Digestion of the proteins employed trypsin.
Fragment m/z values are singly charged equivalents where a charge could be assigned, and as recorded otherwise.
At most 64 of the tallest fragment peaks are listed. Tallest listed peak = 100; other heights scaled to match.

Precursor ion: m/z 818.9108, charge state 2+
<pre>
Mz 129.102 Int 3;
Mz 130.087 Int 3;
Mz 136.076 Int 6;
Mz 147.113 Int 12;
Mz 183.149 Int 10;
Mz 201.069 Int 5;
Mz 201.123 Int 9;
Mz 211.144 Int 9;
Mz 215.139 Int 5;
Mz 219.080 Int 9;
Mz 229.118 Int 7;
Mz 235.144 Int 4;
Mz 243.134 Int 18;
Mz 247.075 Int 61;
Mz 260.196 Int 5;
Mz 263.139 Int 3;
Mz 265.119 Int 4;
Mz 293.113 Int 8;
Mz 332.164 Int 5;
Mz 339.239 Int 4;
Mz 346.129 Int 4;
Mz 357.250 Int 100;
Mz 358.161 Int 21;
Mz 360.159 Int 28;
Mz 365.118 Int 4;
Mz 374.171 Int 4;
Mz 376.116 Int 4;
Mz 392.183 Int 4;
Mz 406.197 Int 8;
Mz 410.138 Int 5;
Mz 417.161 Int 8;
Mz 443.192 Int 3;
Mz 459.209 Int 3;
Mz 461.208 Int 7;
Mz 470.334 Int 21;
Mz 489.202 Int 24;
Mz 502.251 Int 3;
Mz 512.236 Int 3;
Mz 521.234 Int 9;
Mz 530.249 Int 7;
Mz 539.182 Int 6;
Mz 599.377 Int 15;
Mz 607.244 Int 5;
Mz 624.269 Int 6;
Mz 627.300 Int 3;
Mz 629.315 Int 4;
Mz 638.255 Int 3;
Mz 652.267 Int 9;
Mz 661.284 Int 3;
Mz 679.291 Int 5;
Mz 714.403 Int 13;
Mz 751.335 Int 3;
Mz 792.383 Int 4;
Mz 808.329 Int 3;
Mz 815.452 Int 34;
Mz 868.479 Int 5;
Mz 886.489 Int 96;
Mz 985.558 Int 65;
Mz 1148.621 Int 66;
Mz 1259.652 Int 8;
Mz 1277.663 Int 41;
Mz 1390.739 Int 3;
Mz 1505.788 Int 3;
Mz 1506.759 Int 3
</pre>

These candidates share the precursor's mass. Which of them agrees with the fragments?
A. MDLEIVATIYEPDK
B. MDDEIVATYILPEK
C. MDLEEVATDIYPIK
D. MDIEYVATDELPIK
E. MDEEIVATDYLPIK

D, that is, MDIEYVATDELPIK.

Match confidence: very high
Matched peaks:
  357.250 y(3)
  886.489 y(8)
  1148.621 y(10)
  985.558 y(9)
  247.075 b(2)
  1277.663 y(11)
  815.452 y(7)
  360.159 b(3)
  489.202 b(4)
  358.161 int DIE
  470.334 y(4)
  243.134 int IE
  599.377 y(5)
  714.403 y(6)
  147.113 y(1)
  183.149 int LP-CO
  652.267 b(5)
  211.144 int LP
  201.123 int DI-CO
  219.080 a(2)
  293.113 int EY
  406.197 int IEY
  417.161 int ATDE
  1259.652 y(11)-H2O
  461.208 a(4)
  229.118 int DI
  624.269 a(5)
  136.076 imm(Y)
  260.196 y(2)
  332.164 a(3)
  215.139 int IE-CO
  868.479 y(8)-H2O
  392.183 int EYV
  374.171 int EYV-H2O
  265.119 int EY-CO
  235.144 int YV-CO
  339.239 y(3)-H2O
  130.087 y(1)-NH3
  1505.788 y(13)
  263.139 int YV
  1390.739 y(12)
  751.335 b(6)
  129.102 y(1)-H2O
  459.209 int TDEL